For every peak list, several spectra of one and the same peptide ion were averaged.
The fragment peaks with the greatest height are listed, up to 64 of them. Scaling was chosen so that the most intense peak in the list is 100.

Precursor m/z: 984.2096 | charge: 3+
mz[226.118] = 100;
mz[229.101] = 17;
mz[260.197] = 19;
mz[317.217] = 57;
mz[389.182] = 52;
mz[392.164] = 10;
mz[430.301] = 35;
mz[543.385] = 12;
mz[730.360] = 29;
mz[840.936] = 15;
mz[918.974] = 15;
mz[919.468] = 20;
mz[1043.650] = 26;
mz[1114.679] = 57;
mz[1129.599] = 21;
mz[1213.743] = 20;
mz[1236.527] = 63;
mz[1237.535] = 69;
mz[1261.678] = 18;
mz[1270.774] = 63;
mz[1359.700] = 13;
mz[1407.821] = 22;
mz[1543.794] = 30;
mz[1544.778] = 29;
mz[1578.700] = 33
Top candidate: RMGKTEIIAETGAGQHGVASALASALLGLK
Probability: 0.90
Formula: C127H220N38O40S | Theoretical neutral mass: 2949.6070 Da | Intensity explained: 52% | Bond coverage: 10 of 29 | Taxon: Escherichia coli
Explained peaks: y2 at 260.197, y3 at 317.217, y4 at 430.301, y5 at 543.385, b16^2+ at 840.936, b18^2+ at 918.974, b18^2+ M+1 at 919.468, y11 at 1043.650, y12 at 1114.679, b10 at 1129.599, y13 at 1213.743, y14 at 1270.774, y15 at 1407.821, b15 at 1543.794, b15 M+1 at 1544.778

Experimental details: In terms of species, the sample is from Escherichia coli. Dissociation method: HCD.